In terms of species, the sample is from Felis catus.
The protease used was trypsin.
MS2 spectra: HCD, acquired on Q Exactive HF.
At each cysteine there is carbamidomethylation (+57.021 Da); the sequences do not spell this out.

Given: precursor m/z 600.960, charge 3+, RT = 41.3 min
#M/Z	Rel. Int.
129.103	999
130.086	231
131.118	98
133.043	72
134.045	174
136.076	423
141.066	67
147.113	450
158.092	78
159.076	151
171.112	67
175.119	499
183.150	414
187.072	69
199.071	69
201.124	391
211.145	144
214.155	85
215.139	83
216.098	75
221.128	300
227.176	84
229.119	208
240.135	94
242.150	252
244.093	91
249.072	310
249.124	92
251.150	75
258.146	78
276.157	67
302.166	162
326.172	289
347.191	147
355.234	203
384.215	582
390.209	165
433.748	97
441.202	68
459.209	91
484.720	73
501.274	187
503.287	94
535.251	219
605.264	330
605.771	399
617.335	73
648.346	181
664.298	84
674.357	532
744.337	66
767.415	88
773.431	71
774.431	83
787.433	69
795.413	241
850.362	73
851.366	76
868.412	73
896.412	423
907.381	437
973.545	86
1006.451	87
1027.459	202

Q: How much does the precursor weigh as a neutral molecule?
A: 1799.858 Da. Working: subtract the proton mass 1.00728 from the m/z, then multiply by 3.

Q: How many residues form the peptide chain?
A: 16 residues in total.

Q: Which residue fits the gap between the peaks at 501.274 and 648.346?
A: Here the gap is 147.072, a match for phenylalanine (F) with its residue mass of 147.068.

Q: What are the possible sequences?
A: RKTDFFVGGEEGMAEK, probability 99%

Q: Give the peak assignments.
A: 129.10 (y1-H2O) | 130.09 (y1-NH3) | 147.11 (y1) | 244.09 (int GGE) | 258.15 (y2-H2O) | 276.16 (y2) | 347.19 (y3) | 501.27 (b4) | 535.25 (y5) | 648.35 (b5) | 664.30 (y6) | 767.42 (a6) | 795.41 (b6) | 850.36 (y8) | 851.37 (y8 isotope) | 907.38 (y9) | 1006.45 (y10)
Probable second peptide in the scan: RSYVSSSEMVGGGLASGR, charge 3, m/z 600.63; its peaks: 175.12 (y1) | 390.21 (y4) | 617.34 (y7) | 674.36 (y8) | 773.43 (y9) | 896.41 (b8)